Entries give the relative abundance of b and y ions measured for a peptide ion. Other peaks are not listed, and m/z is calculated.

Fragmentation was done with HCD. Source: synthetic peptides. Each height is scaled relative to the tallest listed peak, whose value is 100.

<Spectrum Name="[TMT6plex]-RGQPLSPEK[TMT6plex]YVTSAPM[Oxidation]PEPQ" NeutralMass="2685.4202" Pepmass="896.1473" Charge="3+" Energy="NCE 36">
<mz>147.076 244.129 386.271 391.248 434.764 470.225 571.351 726.440 781.488 807.972 857.506 868.520 908.030 951.546 965.573 987.065 1035.591 1094.616 1109.109</mz>
<intensity>24 100 3 2 2 4 3 6 2 8 8 3 8 14 1 16 3 2 3</intensity>
<annotation>"y(1)+" "y(2)+" "b(1)+" "b(5)++" "b(6)++" "y(4)+" "b(3)+" "b(9)++" "b(5)+" "b(10)++" "b(11)++" "b(6)+" "b(12)++" "b(13)++" "b(7)+" "b(14)++" "b(15)++" "b(8)+" "b(16)++"</annotation>
</Spectrum>

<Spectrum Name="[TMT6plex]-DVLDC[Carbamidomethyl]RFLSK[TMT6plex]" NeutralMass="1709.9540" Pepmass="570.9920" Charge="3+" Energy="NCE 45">
<mz>345.197 376.276 440.284 444.266 463.308 494.758 520.300 557.350 576.392 577.813 634.355 668.350 672.377 683.889 723.460 832.407</mz>
<intensity>100 27 2 70 77 6 51 42 35 1 1 2 92 5 33 10</intensity>
<annotation>"b(1)+" "y(1)+" "y(5)++" "b(2)+" "y(2)+" "b(6)++" "y(6)++" "b(3)+" "y(3)+" "y(7)++" "y(8)++" "b(9)++" "b(4)+" "y(9)++" "y(4)+" "b(5)+"</annotation>
</Spectrum>

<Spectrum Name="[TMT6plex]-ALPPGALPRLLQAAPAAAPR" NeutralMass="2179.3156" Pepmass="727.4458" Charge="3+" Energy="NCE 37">
<mz>175.119 272.172 291.672 301.207 343.209 414.291 485.283 511.344 551.850 582.336 608.397 653.373 664.934 665.418 666.399 722.941 724.410 728.964 736.456 758.460 764.482 786.970 800.001 835.497 848.527 849.540 852.469 884.046 919.564 940.565 955.083 965.553 1078.637</mz>
<intensity>9 10 2 78 3 90 1 3 8 14 2 7 2 6 8 2 10 5 14 2 8 3 18 18 1 14 7 100 9 14 7 6 5</intensity>
<annotation>"y(1)+" "y(2)+" "y(6)++" "b(1)+" "y(3)+" "b(2)+" "y(5)+" "b(3)+" "b(9)++" "y(6)+" "b(4)+" "y(7)+" "b(11)++" "b(5)+" "y(13)++" "y(14)++" "y(8)+" "b(12)++" "b(6)+" "y(15)++" "b(13)++" "y(16)++" "b(14)++" "y(17)++" "b(15)++" "b(7)+" "y(9)+" "b(16)++" "b(17)++" "y(19)++" "b(18)++" "y(10)+" "y(11)+"</annotation>
</Spectrum>

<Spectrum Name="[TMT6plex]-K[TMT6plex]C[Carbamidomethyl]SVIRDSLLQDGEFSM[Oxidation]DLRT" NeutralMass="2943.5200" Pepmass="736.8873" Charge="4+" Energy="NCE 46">
<mz>276.167 294.218 374.233 389.251 417.749 439.929 467.283 468.939 504.278 506.634 523.825 544.329 587.015 587.428 601.876 625.357 644.364 659.389 687.379 702.905 738.345 759.447 815.989 880.019 937.532 966.043</mz>
<intensity>9 7 3 100 9 9 18 11 8 6 14 7 8 6 4 16 12 19 4 12 3 11 10 5 11 6</intensity>
<annotation>"y(2)+" "b(1)++" "b(2)++" "y(3)+" "b(3)++" "b(7)+++" "b(4)++" "b(8)+++" "y(4)+" "b(9)+++" "b(5)++" "b(10)+++" "b(11)+++" "b(1)+" "b(6)++" "b(12)+++" "b(13)+++" "b(7)++" "b(14)+++" "b(8)++" "y(6)+" "b(9)++" "b(10)++" "b(11)++" "b(12)++" "b(13)++"</annotation>
</Spectrum>

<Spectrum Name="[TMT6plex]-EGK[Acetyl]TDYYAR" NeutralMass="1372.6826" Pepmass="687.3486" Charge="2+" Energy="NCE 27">
<mz>175.119 246.156 359.213 409.219 416.234 483.243 564.774 572.283 586.340 788.357 802.414 965.478 1015.484 1128.541 1199.578</mz>
<intensity>26 3 16 2 4 6 3 100 7 3 95 12 13 6 14</intensity>
<annotation>"y(1)+" "y(2)+" "b(1)+" "y(3)+" "b(2)+" "b(6)++" "b(7)++" "y(4)+" "b(3)+" "y(6)+" "b(5)+" "b(6)+" "y(8)+" "b(7)+" "b(8)+"</annotation>
</Spectrum>

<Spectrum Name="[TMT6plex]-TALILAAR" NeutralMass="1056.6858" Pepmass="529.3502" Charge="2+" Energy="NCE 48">
<mz>175.119 246.156 317.193 331.218 402.255 430.277 515.339 543.361 628.423 656.445 727.482 741.507 812.544</mz>
<intensity>71 9 9 24 54 8 100 6 54 5 8 11 2</intensity>
<annotation>"y(1)+" "y(2)+" "y(3)+" "b(1)+" "b(2)+" "y(4)+" "b(3)+" "y(5)+" "b(4)+" "y(6)+" "y(7)+" "b(5)+" "b(6)+"</annotation>
</Spectrum>

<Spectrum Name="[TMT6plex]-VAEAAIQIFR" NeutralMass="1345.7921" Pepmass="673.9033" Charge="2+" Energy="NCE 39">
<mz>175.119 322.187 329.239 400.276 435.271 529.318 563.330 600.355 671.393 676.414 747.451 784.477 818.488 912.535 947.531 1018.568 1025.619 1172.688</mz>
<intensity>61 12 58 21 6 30 6 33 100 6 9 36 27 33 12 42 6 6</intensity>
<annotation>"y(1)+" "y(2)+" "b(1)+" "b(2)+" "y(3)+" "b(3)+" "y(4)+" "b(4)+" "b(5)+" "y(5)+" "y(6)+" "b(6)+" "y(7)+" "b(7)+" "y(8)+" "y(9)+" "b(8)+" "b(9)+"</annotation>
</Spectrum>

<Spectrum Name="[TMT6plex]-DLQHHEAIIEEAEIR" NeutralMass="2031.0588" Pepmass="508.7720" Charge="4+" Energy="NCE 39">
<mz>175.119 288.203 330.505 345.197 354.184 362.203 417.246 430.732 458.281 488.283 495.254 530.772 586.340 586.812 587.314 617.325 643.856 708.378 723.399 746.368 859.452 860.458</mz>
<intensity>18 33 1 4 2 3 20 24 4 25 72 100 14 1 24 22 2 2 25 15 2 2</intensity>
<annotation>"y(1)+" "y(2)+" "b(6)+++" "b(1)+" "b(7)+++" "b(4)++" "y(3)+" "b(5)++" "b(2)+" "y(4)+" "b(6)++" "b(7)++" "b(3)+" "y(10)++" "b(8)++" "y(5)+" "b(9)++" "b(10)++" "b(4)+" "y(6)+" "y(7)+" "b(5)+"</annotation>
</Spectrum>

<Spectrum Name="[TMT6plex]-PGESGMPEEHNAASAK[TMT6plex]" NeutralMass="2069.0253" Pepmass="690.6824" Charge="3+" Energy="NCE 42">
<mz>376.276 384.244 447.313 464.264 513.287 534.345 600.319 605.382 640.793 657.341 676.419 697.814 733.333 779.380 788.381 790.462 885.434 927.521 1014.476 1143.519</mz>
<intensity>48 6 32 8 20 64 12 57 21 76 59 16 3 3 100 42 6 6 33 34</intensity>
<annotation>"y(1)+" "b(2)+" "y(2)+" "y(7)++" "b(3)+" "y(3)+" "b(4)+" "y(4)+" "b(10)++" "b(5)+" "y(5)+" "b(11)++" "b(12)++" "y(13)++" "b(6)+" "y(6)+" "b(7)+" "y(7)+" "b(8)+" "b(9)+"</annotation>
</Spectrum>

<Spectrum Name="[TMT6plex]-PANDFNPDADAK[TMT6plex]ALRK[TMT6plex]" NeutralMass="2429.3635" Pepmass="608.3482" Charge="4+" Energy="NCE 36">
<mz>266.692 358.753 376.276 382.269 398.260 420.612 444.291 512.303 514.984 552.998 572.900 602.021 627.330 630.414 665.932 678.378 716.498 723.446 771.972 774.398 828.994 888.441 902.528 960.041 985.494 1052.581 1100.521 1286.585</mz>
<intensity>1 1 15 52 17 2 49 18 61 9 29 8 100 10 35 2 2 15 71 24 11 16 4 2 2 2 5 2</intensity>
<annotation>"y(2)++" "y(4)++" "y(1)+" "y(6)+++" "b(2)+" "y(7)+++" "y(8)+++" "b(3)+" "y(10)+++" "y(11)+++" "y(6)++" "y(12)+++" "b(4)+" "y(7)++" "y(8)++" "y(14)+++" "y(4)+" "y(9)++" "y(10)++" "b(5)+" "y(11)++" "b(6)+" "y(12)++" "y(13)++" "b(7)+" "y(15)++" "b(8)+" "b(10)+"</annotation>
</Spectrum>

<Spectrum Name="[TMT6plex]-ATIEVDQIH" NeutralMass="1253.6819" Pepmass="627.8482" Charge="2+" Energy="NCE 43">
<mz>156.077 269.161 301.207 402.255 515.339 644.382 743.450 858.477 986.536</mz>
<intensity>100 5 27 35 33 79 14 53 7</intensity>
<annotation>"y(1)+" "y(2)+" "b(1)+" "b(2)+" "b(3)+" "b(4)+" "b(5)+" "b(6)+" "b(7)+"</annotation>
</Spectrum>